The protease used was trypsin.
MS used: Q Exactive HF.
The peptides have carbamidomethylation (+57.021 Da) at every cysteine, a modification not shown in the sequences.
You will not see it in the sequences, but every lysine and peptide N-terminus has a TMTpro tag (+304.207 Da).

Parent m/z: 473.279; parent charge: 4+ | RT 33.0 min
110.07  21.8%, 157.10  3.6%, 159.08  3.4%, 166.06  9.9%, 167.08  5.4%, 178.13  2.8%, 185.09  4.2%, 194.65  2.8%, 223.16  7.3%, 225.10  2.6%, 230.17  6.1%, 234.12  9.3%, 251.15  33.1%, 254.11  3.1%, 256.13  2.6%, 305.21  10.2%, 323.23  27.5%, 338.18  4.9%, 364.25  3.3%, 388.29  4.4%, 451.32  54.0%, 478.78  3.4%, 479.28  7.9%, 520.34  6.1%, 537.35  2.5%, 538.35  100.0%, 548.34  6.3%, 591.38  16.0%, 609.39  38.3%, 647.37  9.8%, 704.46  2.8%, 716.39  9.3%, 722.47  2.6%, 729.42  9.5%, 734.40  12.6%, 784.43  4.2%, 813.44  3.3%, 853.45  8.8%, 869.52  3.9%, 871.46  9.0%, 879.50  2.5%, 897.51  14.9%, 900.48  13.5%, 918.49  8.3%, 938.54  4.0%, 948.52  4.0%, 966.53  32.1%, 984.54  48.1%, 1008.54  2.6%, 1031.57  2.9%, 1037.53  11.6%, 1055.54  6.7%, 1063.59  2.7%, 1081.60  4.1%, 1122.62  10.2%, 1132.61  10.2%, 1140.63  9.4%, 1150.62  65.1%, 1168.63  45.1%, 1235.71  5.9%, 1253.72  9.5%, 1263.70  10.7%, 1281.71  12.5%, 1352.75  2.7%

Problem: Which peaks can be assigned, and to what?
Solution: 451.32 y1 +K; 538.35 y2 +S; 609.39 y3 +A; 722.47 y4 +L; 729.42 b4; 897.51 b6 +PA; 984.54 b7 +S; 1081.60 b8 +P; 1168.63 b9 +S; 1281.71 b10 +L; 1352.75 b11 +A; 520.34 y2-H2O; 591.38 y3-H2O; 704.46 y4-H2O; 537.35 b2-H2O; 879.50 b6-H2O; 966.53 b7-H2O; 1063.59 b8-H2O; 1150.62 b9-H2O; 1263.70 b10-H2O; 869.52 a6; 1140.63 a9; 1253.72 a10; 157.10 SP-CO internal; 159.08 AS internal; 167.08 SP-H2O internal; 185.09 SP internal; 225.10 HS internal; 256.13 SPA internal; 110.07 imm(H); 305.21 intact tag

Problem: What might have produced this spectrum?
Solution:
#1 LHSSPASPSLASK | 0.99

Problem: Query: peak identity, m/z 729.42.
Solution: The ion b4 gives the peak at m/z 729.42; it corresponds to the first 4 residues (LHSS), charge 1+.

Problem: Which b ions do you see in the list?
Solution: b4, b6, b7, b8, b9, b10 and b11.

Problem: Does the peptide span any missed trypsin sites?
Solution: There are none.

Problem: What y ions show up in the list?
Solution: y1, y2, y3 and y4.